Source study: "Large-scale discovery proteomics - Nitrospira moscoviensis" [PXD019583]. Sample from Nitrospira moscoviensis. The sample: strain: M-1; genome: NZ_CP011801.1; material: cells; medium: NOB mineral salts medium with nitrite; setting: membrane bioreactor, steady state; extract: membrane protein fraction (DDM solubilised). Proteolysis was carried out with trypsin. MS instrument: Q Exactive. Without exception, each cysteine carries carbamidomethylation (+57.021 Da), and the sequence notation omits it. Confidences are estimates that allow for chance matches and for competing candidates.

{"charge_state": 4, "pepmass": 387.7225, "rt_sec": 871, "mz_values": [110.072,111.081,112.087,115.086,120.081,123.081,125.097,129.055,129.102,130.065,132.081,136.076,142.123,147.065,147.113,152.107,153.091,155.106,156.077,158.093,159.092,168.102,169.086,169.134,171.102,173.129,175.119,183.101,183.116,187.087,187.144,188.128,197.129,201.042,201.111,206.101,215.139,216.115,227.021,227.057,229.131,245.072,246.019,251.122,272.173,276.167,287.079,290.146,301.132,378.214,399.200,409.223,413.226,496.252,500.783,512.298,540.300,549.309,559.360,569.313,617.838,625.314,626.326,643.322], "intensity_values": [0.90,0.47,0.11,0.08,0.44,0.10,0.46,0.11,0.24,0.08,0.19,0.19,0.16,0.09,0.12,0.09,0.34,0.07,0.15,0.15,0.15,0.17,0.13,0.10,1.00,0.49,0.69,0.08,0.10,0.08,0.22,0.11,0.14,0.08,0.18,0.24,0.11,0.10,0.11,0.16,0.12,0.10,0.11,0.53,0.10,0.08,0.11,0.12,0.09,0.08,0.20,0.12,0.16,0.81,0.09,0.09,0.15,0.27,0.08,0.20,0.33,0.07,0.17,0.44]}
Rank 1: LTVPSRVEGPVTRH
Reliability: fairly confident, 90%
PTMs: none; Molecular formula: C67H114N22O20; Monoisotopic mass: 1546.8580 Da; Error: +1.9 ppm; Share of listed intensity explained: 18%; Order not fixed by the main ion series: L1-T2, S5-P10, T12-R13
Fragment ions: 156.077 -> y1 +H, 413.226 -> y3 +TR, 512.298 -> y4 +V, 569.313 -> y10²⁺, 617.838 -> y11²⁺ +P, 215.139 -> b2 +LT, 197.129 -> b2-H2O, 187.144 -> a2, 110.072 -> imm(H), 112.087 -> imm(R-NH3)